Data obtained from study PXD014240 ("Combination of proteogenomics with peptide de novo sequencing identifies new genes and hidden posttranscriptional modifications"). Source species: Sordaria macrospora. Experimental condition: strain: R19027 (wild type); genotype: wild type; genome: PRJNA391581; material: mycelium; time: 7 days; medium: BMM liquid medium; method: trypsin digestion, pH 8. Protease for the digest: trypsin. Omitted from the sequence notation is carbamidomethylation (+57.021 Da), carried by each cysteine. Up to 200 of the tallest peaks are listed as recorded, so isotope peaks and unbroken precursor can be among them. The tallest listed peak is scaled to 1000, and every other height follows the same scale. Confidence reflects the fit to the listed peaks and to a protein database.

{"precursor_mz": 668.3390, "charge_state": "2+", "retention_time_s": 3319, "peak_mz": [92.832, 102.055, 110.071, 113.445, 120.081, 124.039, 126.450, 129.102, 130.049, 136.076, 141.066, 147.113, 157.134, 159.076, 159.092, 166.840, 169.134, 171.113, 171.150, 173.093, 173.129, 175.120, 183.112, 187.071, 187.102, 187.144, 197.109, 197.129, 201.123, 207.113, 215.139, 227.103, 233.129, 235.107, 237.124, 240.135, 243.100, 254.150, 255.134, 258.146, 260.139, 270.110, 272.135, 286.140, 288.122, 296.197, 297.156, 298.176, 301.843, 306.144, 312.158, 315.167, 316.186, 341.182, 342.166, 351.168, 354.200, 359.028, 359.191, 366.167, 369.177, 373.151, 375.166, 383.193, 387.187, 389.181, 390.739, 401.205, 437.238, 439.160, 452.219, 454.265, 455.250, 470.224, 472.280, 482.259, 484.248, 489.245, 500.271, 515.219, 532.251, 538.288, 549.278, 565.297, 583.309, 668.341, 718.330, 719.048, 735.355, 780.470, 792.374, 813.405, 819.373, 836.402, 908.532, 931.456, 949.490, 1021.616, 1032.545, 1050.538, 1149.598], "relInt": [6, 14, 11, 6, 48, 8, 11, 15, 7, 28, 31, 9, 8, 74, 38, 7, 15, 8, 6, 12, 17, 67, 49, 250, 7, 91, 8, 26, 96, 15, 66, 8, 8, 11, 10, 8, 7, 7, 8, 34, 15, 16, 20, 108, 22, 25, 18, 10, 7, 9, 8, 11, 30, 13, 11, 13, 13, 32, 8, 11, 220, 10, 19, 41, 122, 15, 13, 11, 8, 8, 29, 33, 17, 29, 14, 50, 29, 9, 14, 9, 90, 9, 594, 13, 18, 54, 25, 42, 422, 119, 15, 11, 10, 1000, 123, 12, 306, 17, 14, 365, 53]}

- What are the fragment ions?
  - y1, 175.120
- y4, 549.278
- y5, 735.355
- y6, 836.402
- y7, 949.490
- y8, 1050.538
- y9, 1149.598
- b2, 187.071
- b3, 286.140
- b4, 387.187
- b5, 500.271
- y2-NH3, 272.135
- y4-NH3, 532.251
- y5-NH3, 718.330
- y6-NH3, 819.373
- b4-H2O, 369.177
- b5-H2O, 482.259
- b6-H2O, 583.309
- a2, 159.076
- a3, 258.146
- a4, 359.191
- a5, 472.280
- prec^2, 668.341
- internal VT-CO, 173.129
- internal VT-H2O, 183.112
- internal TI-CO, 187.144
- internal TI-H2O, 197.129
- internal VT, 201.123
- internal TI, 215.139
- internal TIT-H2O, 298.176
- internal TIT, 316.186
- internal PYN, 375.166
- E immonium, 102.055
- Y immonium, 136.076
- W immonium, 159.092

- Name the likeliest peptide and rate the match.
  GEVTITWPYNR
Estimated confidence: high, 99%
Probably mixed in: GGVTIGAPPVALGAR (2+), giving b4 315.167, y8 780.470, y10 908.532, y11 1021.616